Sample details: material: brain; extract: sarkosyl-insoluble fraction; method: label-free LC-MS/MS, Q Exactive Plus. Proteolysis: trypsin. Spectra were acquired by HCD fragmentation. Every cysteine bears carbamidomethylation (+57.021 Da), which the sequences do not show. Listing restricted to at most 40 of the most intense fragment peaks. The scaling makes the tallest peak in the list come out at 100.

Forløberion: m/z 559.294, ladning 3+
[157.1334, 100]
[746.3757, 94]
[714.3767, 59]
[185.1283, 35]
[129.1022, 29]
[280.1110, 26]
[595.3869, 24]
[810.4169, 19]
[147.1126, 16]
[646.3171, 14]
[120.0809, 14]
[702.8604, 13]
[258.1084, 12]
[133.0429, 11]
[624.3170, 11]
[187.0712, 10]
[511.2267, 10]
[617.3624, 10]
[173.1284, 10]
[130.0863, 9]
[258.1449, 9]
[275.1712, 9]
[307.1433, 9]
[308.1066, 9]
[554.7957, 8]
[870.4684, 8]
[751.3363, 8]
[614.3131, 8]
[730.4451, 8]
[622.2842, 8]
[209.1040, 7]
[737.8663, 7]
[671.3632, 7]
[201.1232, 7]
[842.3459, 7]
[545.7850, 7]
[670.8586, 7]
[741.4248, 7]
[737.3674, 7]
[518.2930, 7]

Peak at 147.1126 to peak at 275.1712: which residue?
The gap comes to 128.0586. The residue that fits is glutamine (Q), residue mass 128.0586.

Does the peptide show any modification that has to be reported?
Yes. Mods: oxidation on M12.

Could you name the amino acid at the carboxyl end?
Lysine, written K.

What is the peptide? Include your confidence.
ALSLARALEEAM[Oxidation]EQK
How sure: 0.99

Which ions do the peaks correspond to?
147.1126,y1 +K
275.1712,y2 +Q
622.2842,y5 +AM[Oxidation]E
646.3171,y11^2+
702.8604,y12^2+ +L
746.3757,y13^2+ +S
185.1283,b2 +AL
129.1022,y1-H2O
130.0863,y1-NH3
258.1449,y2-NH3
670.8586,y12-CH4SO^2+
714.3767,y13-CH4SO^2+
737.3674,y13-H2O^2+
737.8663,y13-NH3^2+
157.1334,a2
173.1284,int. LS-CO
201.1232,int. LS
258.1084,int. EQ
671.3632,y12-CH4SO^2+ M+1